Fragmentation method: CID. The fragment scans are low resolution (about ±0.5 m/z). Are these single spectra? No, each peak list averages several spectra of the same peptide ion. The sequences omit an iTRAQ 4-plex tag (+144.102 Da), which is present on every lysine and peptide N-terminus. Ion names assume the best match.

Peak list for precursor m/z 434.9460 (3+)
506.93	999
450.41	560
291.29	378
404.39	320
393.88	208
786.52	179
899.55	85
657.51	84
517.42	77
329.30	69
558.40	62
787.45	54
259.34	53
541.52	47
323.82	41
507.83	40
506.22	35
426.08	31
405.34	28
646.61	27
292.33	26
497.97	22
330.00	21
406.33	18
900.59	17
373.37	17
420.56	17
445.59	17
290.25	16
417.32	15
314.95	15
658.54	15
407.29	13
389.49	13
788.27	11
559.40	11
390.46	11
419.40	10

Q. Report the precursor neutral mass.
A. Evaluating 3 × (m/z − 1.00728) gives 1301.816 Da.

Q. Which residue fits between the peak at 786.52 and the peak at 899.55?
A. Difference 113.03, in line with leucine or isoleucine (L/I) (residue mass 113.08).

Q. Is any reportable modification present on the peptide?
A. No, nothing to report.

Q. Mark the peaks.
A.
mz,ion
259.34,y3^2
291.29,y1
323.82,y4^2
329.30,b5^2
393.88,b6^2
404.39,y2
405.34,y2 iso1
450.41,b7^2
497.97,b8-18^2
506.93,b8^2
517.42,y3
558.40,b4
559.40,b4 iso1
646.61,y4
657.51,b5
658.54,b5 iso1
786.52,b6
787.45,b6 iso1
899.55,b7
900.59,b7 iso1

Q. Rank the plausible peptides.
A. QTALVELLK
ID confidence: very strong
Other candidates: nothing close